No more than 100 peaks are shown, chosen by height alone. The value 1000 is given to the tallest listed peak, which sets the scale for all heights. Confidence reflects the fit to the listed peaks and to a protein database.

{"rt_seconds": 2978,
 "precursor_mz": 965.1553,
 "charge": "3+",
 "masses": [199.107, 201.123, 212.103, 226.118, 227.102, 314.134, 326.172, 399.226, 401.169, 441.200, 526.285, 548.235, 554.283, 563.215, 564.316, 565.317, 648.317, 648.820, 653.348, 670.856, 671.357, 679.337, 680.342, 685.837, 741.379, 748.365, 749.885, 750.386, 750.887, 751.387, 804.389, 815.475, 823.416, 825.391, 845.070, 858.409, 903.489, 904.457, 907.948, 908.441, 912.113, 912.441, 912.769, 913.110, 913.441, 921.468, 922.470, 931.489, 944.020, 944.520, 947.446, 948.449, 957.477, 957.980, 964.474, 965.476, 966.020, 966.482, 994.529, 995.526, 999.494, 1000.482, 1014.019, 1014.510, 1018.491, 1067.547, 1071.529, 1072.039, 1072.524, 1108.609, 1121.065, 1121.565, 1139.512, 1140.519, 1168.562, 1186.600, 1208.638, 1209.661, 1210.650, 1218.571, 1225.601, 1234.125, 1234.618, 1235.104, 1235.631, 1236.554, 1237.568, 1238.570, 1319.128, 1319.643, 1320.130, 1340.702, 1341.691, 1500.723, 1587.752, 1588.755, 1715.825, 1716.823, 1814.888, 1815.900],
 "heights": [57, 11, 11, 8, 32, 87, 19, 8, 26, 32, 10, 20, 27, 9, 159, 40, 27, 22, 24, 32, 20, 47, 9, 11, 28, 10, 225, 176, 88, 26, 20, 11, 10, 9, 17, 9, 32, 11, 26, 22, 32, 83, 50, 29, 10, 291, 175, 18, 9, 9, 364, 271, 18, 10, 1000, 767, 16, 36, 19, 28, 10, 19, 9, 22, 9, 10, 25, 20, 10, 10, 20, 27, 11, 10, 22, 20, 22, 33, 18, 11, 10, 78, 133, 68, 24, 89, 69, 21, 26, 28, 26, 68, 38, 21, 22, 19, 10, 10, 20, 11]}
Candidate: [Formyl]-GLDIPEVDLVVQSC[Carbamidomethyl]PPKDVESYIHR (0.60)
Observed mass: 2892.444 Da
Assigned peaks: 1234.618 (y21(2+)+i) | 314.134 (b3) | 1234.125 (y21(2+)) | 1235.104 (b22(2+)) | 1340.702 (y11) | 199.107 (b2) | 441.200 (internal-PEVD) | 670.856 (y11(2+)) | 554.283 (internal-PEVDL) | 1121.565 (y19(2+)+i) | 907.948 (y15(2+)) | 1071.529 (y18(2+)) | 653.348 (internal-PEVDLV) | 1587.752 (y13) | 1500.723 (y12) | 1814.888 (y15) | 1121.065 (y19(2+)) | 1072.039 (y18(2+)+i) | 671.357 (y11(2+)+i) | 804.389 (y6) | 1588.755 (y13+i) | 1000.482 (y8-H2O) | 326.172 (internal-DIP) | 957.477 (y16(2+)) | 1815.900 (y15+i) | 1225.601 (y21-NH3(2+)) | 957.980 (y16(2+)+i) | 1715.825 (y14) | 1716.823 (y14+i) | 1014.019 (y17(2+)) | 1018.491 (y8) | 858.409 (y14(2+))

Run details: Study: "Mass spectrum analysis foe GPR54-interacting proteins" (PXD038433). The material is from Mus musculus. Recorded for this sample: strain: RAW264.7; material: macrophage cell line whole-cell lysate; time: 20 minutes; extract: anti-Gpr54 immunoprecipitation, on-bead tryptic digest. Digestion enzyme: trypsin. Peptides were fragmented with HCD and the spectra were recorded on Q Exactive.